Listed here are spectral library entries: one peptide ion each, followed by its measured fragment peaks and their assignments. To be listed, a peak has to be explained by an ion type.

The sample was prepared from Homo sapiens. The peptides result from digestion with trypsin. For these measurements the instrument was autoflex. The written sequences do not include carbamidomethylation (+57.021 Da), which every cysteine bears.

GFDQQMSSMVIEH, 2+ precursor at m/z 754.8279
320.122 30 b(3)
398.198 24 y(3)
448.179 21 b(4)
497.270 25 y(4)
559.208 14 b(5)-NH3
576.242 37 b(5)
586.752 11 y(10)-NH3++
628.311 23 y(5)
690.248 19 b(6)-NH3
707.269 11 b(6)
715.341 26 y(6)
745.823 11 precursor-H2O++
746.315 11 precursor-NH3++
794.314 10 b(7)
802.376 100 y(7)
933.416 85 y(8)
1044.446 12 y(9)-NH3
1061.476 45 y(9)
Confidence: 99%